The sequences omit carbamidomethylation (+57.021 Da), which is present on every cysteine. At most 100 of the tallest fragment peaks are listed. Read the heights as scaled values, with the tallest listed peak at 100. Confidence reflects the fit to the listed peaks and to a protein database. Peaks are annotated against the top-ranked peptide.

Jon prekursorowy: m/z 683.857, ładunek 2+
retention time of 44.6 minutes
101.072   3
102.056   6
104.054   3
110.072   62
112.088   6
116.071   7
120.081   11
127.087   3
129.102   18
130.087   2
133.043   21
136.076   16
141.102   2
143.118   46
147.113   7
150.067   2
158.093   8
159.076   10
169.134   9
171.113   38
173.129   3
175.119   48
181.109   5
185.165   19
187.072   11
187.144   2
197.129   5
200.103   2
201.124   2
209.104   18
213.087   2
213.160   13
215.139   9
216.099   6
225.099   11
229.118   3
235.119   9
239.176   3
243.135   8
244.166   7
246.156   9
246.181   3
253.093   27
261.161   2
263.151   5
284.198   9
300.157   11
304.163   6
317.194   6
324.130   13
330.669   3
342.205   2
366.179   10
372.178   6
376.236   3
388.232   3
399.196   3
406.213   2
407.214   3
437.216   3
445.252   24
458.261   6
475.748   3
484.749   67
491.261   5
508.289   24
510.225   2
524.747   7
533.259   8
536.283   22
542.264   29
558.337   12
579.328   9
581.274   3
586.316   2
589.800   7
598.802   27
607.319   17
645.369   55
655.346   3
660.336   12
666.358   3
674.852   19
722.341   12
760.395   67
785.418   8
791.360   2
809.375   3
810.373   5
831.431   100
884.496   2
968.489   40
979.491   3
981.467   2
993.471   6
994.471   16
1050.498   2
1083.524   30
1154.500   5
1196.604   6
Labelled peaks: 831.431 = y9 | 484.749 = y10^2 | 760.395 = y8 | 110.072 = immonium H | 645.369 = y7 | 175.119 = y1 | 143.118 = a2 | 968.489 = y10 | 171.113 = b2 | 1083.524 = y11 | 542.264 = y11^2 | 253.093 = int DH | 598.802 = y12^2 | 445.252 = y5 | 508.289 = a5 | 536.283 = b5 | 674.852 = p-18^2 | 209.104 = int HA | 607.319 = b6 | 324.130 = int DHA | 558.337 = y6 | 722.341 = b7 | 187.072 = int AD | 225.099 = int DH-28 | 159.076 = int AD-28 | 366.179 = int LDH | 284.198 = b3 | 246.156 = y2 | 579.328 = a6 | 158.093 = y1-17 | 533.259 = y11-18^2 | 589.800 = y12-18^2 | 112.088 = immonium R-17 | 317.194 = y3 | 1196.604 = y12 | 181.109 = int HA-28 | 437.216 = int LDHA | 809.375 = b8 | 173.129 = int SL-28 | 388.232 = y4 | 655.346 = y13^2 | 407.214 = y9-18^2 | 979.491 = b10 | 475.748 = y10-18^2 | 229.118 = int LD | 201.124 = int SL | 200.103 = int GAA | 342.205 = int LLD
Peptide: GLLDHADSLGAAAR (prob. 0.99)
Calculated monoisotopic mass: 1365.7001 Da | Share of listed intensity explained: 74% | Bond coverage: 13 of 13 | From protein: Pirin family protein (MXAN_2232, Q1DA70) | Protein's organism: Myxococcus xanthus

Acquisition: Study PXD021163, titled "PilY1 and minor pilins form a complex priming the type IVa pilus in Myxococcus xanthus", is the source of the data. The sample was prepared from Myxococcus xanthus DK 1622. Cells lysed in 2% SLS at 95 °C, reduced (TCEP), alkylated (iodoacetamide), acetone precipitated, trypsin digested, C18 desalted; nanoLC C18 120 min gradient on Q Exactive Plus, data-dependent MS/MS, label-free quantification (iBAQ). Sample conditions: strain: DK1622 derivative. Enzyme used for proteolysis: trypsin.